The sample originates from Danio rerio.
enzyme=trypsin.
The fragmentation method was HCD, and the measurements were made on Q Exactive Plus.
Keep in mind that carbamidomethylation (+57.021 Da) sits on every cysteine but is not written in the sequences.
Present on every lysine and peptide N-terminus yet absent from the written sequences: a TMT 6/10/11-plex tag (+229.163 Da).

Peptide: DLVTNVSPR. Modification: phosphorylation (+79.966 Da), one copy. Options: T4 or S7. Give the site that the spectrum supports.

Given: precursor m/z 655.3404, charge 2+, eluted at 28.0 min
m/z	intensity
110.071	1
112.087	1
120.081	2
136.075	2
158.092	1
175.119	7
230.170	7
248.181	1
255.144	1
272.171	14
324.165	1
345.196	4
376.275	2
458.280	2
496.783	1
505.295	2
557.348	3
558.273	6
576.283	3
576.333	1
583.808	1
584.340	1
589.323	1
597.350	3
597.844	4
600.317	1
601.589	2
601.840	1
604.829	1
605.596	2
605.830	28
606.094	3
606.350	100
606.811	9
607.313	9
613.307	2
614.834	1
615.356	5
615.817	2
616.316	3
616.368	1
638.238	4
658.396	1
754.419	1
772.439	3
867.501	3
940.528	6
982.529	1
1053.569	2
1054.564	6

Evidence: b4 at 658.396 and b5 at 772.439. Fits S7. Does not fit T4. DLVTNVS[Phospho]PR, modified at S7.

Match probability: 99%
Matched peaks: prec-H3PO4++ at 606.35; y2 at 272.17; y1 at 175.12; whole tag at 230.17; b7-H3PO4 at 940.53; b1 at 345.20; b5 at 772.44; y8-H3PO4 at 867.50; b3 at 557.35; b2 at 458.28; y2-NH3 at 255.14; b4 at 658.40; y1-NH3 at 158.09; immonium R-NH3 at 112.09